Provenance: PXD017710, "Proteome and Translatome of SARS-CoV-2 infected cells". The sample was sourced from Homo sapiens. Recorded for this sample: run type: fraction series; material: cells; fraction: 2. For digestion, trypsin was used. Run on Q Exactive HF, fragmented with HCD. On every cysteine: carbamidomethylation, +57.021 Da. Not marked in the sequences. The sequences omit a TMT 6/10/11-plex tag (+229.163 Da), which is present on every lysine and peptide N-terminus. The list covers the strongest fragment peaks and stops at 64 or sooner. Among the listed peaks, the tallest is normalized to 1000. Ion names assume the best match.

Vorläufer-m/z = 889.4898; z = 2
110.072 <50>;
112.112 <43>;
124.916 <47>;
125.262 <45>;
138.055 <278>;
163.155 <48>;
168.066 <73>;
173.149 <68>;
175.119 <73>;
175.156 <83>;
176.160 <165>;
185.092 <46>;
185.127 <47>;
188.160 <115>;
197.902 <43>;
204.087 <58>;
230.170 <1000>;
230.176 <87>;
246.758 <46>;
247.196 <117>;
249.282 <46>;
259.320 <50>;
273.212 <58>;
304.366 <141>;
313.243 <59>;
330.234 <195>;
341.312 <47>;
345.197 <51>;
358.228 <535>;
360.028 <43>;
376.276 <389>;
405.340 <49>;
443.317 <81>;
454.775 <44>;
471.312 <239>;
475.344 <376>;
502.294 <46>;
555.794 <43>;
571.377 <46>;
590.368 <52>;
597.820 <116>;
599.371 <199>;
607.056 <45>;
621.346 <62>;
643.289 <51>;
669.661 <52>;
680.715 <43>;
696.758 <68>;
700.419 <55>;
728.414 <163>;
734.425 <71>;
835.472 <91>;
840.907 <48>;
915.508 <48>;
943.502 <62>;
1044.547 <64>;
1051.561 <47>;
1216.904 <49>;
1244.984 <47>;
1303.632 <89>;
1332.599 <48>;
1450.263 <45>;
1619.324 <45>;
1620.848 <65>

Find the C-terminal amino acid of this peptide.
Residue: lysine (K).

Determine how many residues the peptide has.
It has 12 residues.

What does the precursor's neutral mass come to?
A neutral mass of 1776.965 Da follows from (m/z − 1.00728) × 2.

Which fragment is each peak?
230.170 (cleaved tag), 358.228 (b1), 376.276 (y1), 475.344 (y2), 471.312 (b2), 599.371 (b3), 330.234 (a1), 728.414 (b4), 835.472 (y6), 1303.632 (b10), 443.317 (a2), 734.425 (y5), 1044.547 (b7), 943.502 (b6), 700.419 (a4), 590.368 (y3), 915.508 (a6), 571.377 (a3)

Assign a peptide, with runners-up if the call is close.
QLQESQTSGDVK
Posterior probability: 0.99